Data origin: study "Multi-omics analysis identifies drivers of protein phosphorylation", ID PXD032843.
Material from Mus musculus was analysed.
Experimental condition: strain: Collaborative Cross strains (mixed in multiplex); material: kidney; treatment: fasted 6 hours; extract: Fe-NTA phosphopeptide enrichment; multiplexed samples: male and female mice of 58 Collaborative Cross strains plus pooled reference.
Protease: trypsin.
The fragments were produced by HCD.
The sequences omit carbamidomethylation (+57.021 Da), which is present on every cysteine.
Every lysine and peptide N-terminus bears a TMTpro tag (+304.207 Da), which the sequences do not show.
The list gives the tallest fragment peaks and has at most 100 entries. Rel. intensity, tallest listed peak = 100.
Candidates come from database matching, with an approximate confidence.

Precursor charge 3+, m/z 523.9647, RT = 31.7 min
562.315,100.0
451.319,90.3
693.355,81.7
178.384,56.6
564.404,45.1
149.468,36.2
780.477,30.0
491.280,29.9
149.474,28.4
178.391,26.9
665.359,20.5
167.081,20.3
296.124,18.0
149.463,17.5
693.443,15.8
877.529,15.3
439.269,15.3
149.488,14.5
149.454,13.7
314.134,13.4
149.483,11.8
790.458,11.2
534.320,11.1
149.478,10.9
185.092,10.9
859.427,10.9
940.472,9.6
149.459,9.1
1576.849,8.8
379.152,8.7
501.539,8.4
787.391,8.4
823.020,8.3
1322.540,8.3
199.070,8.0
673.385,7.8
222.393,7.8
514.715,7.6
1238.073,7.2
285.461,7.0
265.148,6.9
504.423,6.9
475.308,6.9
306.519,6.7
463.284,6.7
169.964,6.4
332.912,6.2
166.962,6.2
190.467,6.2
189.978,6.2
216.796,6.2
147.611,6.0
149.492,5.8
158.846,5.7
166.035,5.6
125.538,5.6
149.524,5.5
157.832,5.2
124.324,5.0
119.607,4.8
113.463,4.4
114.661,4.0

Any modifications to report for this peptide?
No, none.

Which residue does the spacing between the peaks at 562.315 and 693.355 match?
The separation is 131.040, consistent with methionine (M) at residue mass 131.040.

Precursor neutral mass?
In daltons, 1568.872, from (m/z − 1.00728) × 3.

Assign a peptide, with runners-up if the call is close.
GEAMPSELK, 0.99

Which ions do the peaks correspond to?
internal PS-H2O at 167.08; internal PS at 185.09; internal PSE-H2O at 296.12; internal PSE at 314.13; y5 2+ at 439.27; y1 at 451.32; a2 at 463.28; b2 at 491.28; a3 at 534.32; b3 at 562.32; y2 at 564.40; a4 at 665.36; b4 at 693.36; y3 at 693.44; y4 at 780.48; b6-H2O at 859.43; y5 at 877.53

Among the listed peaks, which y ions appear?
y1, y2, y3, y4 and y5.

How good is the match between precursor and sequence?
Calculation gives m/z 523.9649, hence an error of -0.4 ppm.

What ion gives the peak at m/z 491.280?
The ion observed at m/z 491.280 is b2. It represents the first 2 residues (GE), charge 1+.